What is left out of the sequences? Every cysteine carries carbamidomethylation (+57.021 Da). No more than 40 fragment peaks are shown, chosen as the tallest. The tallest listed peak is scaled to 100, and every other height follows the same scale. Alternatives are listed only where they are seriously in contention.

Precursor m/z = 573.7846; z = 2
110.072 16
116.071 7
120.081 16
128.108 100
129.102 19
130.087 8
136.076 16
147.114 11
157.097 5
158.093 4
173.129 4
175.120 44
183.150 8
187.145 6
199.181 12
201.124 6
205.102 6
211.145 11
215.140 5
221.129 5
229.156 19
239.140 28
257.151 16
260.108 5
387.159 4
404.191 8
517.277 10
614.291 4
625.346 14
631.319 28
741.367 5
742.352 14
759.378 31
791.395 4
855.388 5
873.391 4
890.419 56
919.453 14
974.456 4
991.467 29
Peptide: (+42.01)-ITMQNLNDR
Match confidence: uncertain, 45%
Runners-up: (+42.01)-LTMQNLNDR (uncertain, 45%)
These differ only by I and L, which have the same mass.
Precursor neutral mass: 1145.555 Da
Matched peaks for the first candidate: a1 128.108 | y1-NH3 158.093 | y1 175.120 | a2 229.156 | b2-H2O 239.140 | b2 257.151 | internal MQ 260.108 | y3-NH3 387.159 | y3 404.191 | y4 517.277 | y5-NH3 614.291 | y5 631.319 | y6-H2O 741.367 | y6-NH3 742.352 | y6 759.378 | y7-NH3 873.391 | y7 890.419 | y8 991.467

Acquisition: Sample: Homo sapiens. Cells grown 72 h, crosslinked with DTBP, lysed in RIPA, cell bodies washed off, adhesion complexes scraped, acetone-precipitated, in-gel trypsin digested; nanoLC-MS/MS (UltiMate 3000, Q Exactive HF, 60 min gradient), Mascot/Scaffold spectral counting. Sample conditions: material: integrin adhesion complexes from keratinocytes; time: 72 h culture; extract: DTBP-crosslinked integrin adhesion complex isolation, in-gel trypsin digestion. The peptides result from digestion with trypsin. Instrument = Q Exactive HF.